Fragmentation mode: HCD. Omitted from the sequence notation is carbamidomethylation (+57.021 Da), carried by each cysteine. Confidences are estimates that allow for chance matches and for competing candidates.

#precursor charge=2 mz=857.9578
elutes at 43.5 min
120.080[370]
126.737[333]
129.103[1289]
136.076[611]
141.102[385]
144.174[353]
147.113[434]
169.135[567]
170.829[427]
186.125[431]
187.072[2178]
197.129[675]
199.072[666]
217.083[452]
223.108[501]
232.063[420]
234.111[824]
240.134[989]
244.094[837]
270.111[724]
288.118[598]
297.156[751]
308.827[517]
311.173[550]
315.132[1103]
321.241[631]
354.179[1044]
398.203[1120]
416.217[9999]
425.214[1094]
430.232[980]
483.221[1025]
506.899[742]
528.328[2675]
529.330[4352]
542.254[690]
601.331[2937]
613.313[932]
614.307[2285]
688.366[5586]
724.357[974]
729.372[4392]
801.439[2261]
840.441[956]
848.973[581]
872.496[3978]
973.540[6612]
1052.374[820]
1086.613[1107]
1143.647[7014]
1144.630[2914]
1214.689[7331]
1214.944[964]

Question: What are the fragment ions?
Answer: 147.11 y1 +K; 416.22 y4 +PGD; 601.33 y6 +GK; 688.37 y7 +S; 801.44 y8 +I; 872.50 y9 +A; 973.54 y10 +T; 1086.61 y11 +I; 1143.65 y12 +G; 1214.69 y13 +A; 315.13 b4; 129.10 y1-H2O; 398.20 y4-H2O; 483.22 b6-H2O; 724.36 b9-H2O; 186.13 GK internal; 187.07 GE internal; 199.07 ES-H2O internal; 217.08 ES internal; 244.09 GGE internal; 270.11 PGD internal

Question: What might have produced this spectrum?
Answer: AGGESVAGITAISGKPGDK
Reliability: 0.99

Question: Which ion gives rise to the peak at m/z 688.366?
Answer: The ion y7 gives the peak at m/z 688.366; it corresponds to the last 7 residues (SGKPGDK), charge 1+.

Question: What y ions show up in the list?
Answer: y1, y4, y6, y7, y8, y9, y10, y11, y12 and y13.

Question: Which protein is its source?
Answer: Calpastatin (CAST, P20810), residues 109 to 127.

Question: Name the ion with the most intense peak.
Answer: The ion y4 gives the peak at m/z 416.217; it corresponds to the last 4 residues (PGDK), charge 1+.